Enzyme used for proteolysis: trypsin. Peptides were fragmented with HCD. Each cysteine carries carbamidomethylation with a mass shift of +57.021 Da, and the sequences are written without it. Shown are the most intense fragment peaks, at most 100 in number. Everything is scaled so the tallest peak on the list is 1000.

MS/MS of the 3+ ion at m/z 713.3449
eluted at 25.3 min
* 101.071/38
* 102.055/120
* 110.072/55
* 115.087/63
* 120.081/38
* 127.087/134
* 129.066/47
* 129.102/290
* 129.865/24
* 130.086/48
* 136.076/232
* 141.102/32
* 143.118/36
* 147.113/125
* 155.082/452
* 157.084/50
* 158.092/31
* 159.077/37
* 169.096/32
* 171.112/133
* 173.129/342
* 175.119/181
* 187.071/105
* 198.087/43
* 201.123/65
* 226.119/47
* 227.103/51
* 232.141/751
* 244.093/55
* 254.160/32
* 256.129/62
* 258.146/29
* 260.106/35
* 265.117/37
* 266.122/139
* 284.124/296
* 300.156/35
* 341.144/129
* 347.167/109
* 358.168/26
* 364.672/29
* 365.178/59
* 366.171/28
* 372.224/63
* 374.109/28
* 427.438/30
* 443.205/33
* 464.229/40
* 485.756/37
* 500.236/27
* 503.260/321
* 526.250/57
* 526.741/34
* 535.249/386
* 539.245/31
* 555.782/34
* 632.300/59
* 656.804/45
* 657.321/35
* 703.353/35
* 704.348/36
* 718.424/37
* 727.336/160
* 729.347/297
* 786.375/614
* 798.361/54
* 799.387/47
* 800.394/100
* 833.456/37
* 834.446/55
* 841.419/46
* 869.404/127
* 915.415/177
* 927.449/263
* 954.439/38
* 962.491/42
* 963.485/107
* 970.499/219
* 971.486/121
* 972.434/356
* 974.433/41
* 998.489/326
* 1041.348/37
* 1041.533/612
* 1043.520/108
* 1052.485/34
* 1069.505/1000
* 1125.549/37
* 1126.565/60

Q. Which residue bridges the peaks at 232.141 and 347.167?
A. Observed difference: 115.026. Matching residue: aspartate (D). Residue mass: 115.027.

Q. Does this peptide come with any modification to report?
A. No modification to report.

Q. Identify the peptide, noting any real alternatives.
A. SLPREESAGAAPGEGPEGVDGR
Chance of being right: 0.99

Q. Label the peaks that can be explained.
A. 101.071 -> AG-CO internal, 102.055 -> Imm-E, 127.087 -> PG-CO internal, 129.066 -> AG internal, 141.102 -> AP-CO internal, 155.082 -> PG internal, 158.092 -> y1-NH3, 159.077 -> SA internal, 169.096 -> AP internal, 173.129 -> a2, 175.119 -> y1, 187.071 -> GE internal, 201.123 -> b2, 226.119 -> APG internal, 227.103 -> PE internal, 232.141 -> y2, 244.093 -> GEG internal, 254.160 -> PR internal, 284.124 -> PGE internal, 341.144 -> PGEG internal, 347.167 -> y3, 365.178 -> y7++, 464.229 -> b9++, 503.260 -> y5, 526.250 -> y11-H2O++, 526.741 -> y11-NH3++, 535.249 -> y11++, 632.300 -> y6, 729.347 -> y7, 786.375 -> y8, 799.387 -> b7, 915.415 -> y9, 927.449 -> b9, 954.439 -> y10-H2O, 970.499 -> a10, 972.434 -> y10, 998.489 -> b10, 1052.485 -> b11-NH3, 1069.505 -> parent++

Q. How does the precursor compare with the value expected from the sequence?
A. Theoretical m/z 713.3418; mass error +4.3 ppm.

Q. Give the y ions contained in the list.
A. y1, y2, y3, y5, y6, y7, y8, y9, y10 and y11.